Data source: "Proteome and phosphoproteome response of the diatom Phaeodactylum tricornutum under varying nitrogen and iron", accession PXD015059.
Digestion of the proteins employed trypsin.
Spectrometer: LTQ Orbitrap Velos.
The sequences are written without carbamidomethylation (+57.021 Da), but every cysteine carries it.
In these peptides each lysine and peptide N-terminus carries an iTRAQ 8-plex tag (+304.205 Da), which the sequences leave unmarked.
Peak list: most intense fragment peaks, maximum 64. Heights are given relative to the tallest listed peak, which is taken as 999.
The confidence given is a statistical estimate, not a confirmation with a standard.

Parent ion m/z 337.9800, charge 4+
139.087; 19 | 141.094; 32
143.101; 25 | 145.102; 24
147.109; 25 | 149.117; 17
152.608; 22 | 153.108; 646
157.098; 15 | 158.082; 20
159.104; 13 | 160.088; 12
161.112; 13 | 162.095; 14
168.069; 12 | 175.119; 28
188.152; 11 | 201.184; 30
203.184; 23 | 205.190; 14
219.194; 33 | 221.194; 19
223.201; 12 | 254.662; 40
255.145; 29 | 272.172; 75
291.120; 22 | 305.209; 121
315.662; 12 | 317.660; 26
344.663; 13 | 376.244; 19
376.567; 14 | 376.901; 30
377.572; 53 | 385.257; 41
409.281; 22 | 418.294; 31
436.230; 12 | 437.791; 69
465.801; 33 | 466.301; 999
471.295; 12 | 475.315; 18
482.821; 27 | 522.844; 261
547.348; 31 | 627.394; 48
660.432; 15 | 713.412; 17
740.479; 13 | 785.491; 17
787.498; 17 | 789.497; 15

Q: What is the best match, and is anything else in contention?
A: LGGKLPR (0.99)

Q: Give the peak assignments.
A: 466.30 [y6++]; 305.21 [intact tag]; 272.17 [y2+]; 437.79 [y5++]; 385.26 [y3+]; 418.29 [b1+]; 547.35 [int. GGK]; 255.15 [y2-NH3+]; 175.12 [y1+]; 482.82 [b4++]; 409.28 [y4++]; 475.32 [b2+]; 660.43 [int. GGKL]

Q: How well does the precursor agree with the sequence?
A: The deviation from the calculated m/z of 337.9776 is +7.2 ppm.

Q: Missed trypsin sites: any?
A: 1 (after K4).